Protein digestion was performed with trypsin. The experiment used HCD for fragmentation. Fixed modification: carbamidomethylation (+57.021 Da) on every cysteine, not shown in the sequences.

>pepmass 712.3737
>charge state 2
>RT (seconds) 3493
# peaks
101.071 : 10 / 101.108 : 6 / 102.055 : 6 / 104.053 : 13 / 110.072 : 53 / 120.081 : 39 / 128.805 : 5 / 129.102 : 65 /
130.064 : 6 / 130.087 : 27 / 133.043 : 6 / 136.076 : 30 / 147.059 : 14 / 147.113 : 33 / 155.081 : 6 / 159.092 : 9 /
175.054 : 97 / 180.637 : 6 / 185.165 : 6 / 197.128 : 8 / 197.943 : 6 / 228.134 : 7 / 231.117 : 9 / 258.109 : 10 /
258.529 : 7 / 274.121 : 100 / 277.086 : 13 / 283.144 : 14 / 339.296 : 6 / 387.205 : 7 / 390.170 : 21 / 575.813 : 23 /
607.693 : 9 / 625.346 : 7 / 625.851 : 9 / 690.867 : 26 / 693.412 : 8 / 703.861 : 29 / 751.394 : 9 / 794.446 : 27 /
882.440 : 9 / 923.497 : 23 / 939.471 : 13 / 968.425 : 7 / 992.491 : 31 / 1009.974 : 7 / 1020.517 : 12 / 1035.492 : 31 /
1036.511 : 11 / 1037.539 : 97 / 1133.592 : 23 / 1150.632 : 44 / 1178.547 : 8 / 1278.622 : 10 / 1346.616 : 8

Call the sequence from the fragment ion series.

The precursor, m/z 712.3737 with charge state 2+, has neutral mass 1422.733 Da.

Take water plus a proton (19.018) as the start and read the y series from the C-terminus:
y1 147.113: +128.095 = K
y? 693.412: +546.299 = a gap, left open
y? 794.446: +101.034 = T
y? 923.497: +129.051 = E
y? 1037.539: +114.042 = N
y? 1150.632: +113.093 = L/I
Remaining mass between the last y ion and MH+: 273.11 = a gap that may be C(+57.02) + L/I, or S + W (this step gives no order)

The b series is read from the N-terminus and starts from a proton (1.007):
b? 175.054: +174.047 = perhaps S + S
b? 274.121: +99.067 = V
b? 387.205: +113.084 = L/I

Sequence with mass gaps: [174.047]VLNET[546.299]K. Mass does not tell L from I, so L stands for either.

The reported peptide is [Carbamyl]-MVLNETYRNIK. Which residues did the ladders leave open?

[Carbamyl]-M accounts for the 174.047 gap (calc. 174.046).
YRNI accounts for the 546.299 gap (calc. 546.291).
Calculated mass 1422.729 Da; observed 1422.733 Da.

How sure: confident, 99%
What each peak is: 101.108 -> imm. K, 102.055 -> imm. E, 104.053 -> imm. M, 129.102 -> y1-H2O, 130.087 -> y1-NH3, 136.076 -> imm. Y, 147.059 -> a1, 147.113 -> y1, 175.054 -> b1, 228.134 -> int LN, 274.121 -> b2, 387.205 -> b3, 575.813 -> y9++, 625.346 -> y10++, 625.851 -> y10++ M+1, 693.412 -> y5, 703.861 -> precursor-NH3++, 794.446 -> y6, 923.497 -> y7, 1020.517 -> y8-NH3, 1037.539 -> y8, 1133.592 -> y9-NH3, 1150.632 -> y9